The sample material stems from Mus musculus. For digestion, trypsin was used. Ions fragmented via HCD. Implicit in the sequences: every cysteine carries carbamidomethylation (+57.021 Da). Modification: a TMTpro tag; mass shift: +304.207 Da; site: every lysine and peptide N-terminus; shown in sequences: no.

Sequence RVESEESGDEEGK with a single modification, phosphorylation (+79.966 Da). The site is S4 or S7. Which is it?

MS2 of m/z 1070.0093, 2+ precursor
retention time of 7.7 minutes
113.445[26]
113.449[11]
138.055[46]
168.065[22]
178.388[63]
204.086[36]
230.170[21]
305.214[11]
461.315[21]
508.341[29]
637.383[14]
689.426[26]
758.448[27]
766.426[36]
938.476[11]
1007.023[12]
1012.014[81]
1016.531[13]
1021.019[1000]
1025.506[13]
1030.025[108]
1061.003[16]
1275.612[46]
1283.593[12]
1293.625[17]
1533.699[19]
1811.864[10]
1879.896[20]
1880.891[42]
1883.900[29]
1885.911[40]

The modified residue is S4: RVES(+79.97)EESGDEEGK. Ion(s) y7 at 1025.506 and y9 at 1283.593: match for S4, no match for S7.

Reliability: 0.99
Interpreted peaks: cleaved tag at 305.21; b1 at 461.32; y2 at 508.34; y3 at 637.38; b3 at 689.43; b4-H3PO4 at 758.45; y4 at 766.43; y6 at 938.48; b6-H3PO4 at 1016.53; p-H3PO4++ at 1021.02; y7 at 1025.51; p-H2O++ at 1061.00; b9-H3PO4 at 1275.61; y9 at 1283.59; b11-H3PO4 at 1533.70